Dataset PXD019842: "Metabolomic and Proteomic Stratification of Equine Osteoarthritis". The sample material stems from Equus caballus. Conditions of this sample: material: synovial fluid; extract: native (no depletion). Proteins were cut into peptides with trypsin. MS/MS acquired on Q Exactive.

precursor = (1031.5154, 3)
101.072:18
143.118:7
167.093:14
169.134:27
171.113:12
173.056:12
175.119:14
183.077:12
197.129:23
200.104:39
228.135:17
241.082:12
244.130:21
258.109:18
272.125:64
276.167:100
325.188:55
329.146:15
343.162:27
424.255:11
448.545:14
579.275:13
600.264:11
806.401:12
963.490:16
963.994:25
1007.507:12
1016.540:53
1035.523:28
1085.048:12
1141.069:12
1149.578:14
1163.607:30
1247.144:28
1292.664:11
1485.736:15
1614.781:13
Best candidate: DGVAQEPVQVGSPTIEH(cam)QFPLGAVTSDTR
Reliability: moderate
Competing matches: DGVAQEPVQVGSPTIE(cam)HQFPLGAVTSDTR (very low)
Measured neutral mass: 3091.524 Da
Fragment matches (first sequence): [(101.07, "imm(Q)"), (143.12, "internal-VA-CO"), (169.13, "internal-PV-CO"), (171.11, "internal-VA"), (173.06, "b(2)"), (175.12, "y(1)"), (197.13, "internal-PV"), (200.10, "internal-AQ"), (228.14, "internal-VQ"), (244.13, "a(3)"), (258.11, "internal-QE"), (272.13, "b(3)"), (276.17, "y(2)"), (325.19, "internal-PVQ"), (329.15, "internal-AQE"), (343.16, "b(4)"), (424.26, "internal-PVQV"), (579.28, "y(5)"), (600.26, "b(6)"), (806.40, "y(8)"), (963.49, "y(17)++"), (963.99, "y(17)++ isotope"), (1016.54, "y(10)"), (1035.52, "y(19)++"), (1085.05, "y(20)++"), (1163.61, "y(11)"), (1247.14, "y(23)++"), (1485.74, "y(13)"), (1614.78, "y(14)")]